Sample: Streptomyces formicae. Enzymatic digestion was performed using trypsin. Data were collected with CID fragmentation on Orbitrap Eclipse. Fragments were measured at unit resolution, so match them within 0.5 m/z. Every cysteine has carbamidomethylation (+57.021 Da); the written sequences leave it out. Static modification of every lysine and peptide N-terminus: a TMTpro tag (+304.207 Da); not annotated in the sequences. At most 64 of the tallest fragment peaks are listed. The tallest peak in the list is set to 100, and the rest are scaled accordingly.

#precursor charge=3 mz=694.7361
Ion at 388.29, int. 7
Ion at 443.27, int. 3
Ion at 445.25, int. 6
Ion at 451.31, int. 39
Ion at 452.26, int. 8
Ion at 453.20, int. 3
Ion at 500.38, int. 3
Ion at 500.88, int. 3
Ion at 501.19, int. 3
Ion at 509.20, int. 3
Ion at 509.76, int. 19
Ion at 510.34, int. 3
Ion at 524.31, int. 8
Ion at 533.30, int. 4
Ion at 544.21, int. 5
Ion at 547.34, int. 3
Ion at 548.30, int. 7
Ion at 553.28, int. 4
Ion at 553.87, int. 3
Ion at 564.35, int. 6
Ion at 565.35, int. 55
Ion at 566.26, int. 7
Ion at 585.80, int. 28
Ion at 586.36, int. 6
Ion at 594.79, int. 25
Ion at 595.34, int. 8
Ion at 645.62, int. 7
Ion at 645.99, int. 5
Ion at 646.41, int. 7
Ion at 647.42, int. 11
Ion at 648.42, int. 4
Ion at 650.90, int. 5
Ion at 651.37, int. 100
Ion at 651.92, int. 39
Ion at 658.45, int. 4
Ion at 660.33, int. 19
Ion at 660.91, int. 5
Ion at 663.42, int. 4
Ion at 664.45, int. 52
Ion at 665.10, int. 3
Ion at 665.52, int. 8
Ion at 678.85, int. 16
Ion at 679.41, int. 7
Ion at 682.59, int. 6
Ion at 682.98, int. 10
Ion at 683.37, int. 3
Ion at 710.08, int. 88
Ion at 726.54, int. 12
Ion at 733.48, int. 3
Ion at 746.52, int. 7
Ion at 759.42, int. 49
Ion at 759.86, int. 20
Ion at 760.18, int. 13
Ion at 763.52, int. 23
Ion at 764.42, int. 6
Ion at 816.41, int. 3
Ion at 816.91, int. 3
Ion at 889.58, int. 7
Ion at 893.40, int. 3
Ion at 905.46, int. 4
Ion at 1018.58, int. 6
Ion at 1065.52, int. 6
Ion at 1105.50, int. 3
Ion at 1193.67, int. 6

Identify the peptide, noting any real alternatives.
DVEGEALSTLVVNK
How sure: 99%

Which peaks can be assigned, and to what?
{"451.31": "y1", "452.26": "y1 13C", "509.76": "b7++", "547.34": "y2-H2O", "565.35": "y2", "566.26": "y2 13C", "594.79": "b9-H2O++", "647.42": "y3-NH3", "651.37": "b10-H2O++", "660.33": "b10++", "664.45": "y3", "710.08": "b11++", "746.52": "y4-NH3", "759.42": "b12++", "763.52": "y4", "764.42": "y4 13C", "905.46": "b6", "1018.58": "b7", "1105.50": "b8"}

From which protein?
Chaperonin GroEL (groEL, A0A291QDT9), residues 253 to 266; the same sequence is also encoded elsewhere (other genes: 1).

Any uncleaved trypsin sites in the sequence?
Zero missed sites.

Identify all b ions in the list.
b6, b7, b8, b10, b11 and b12.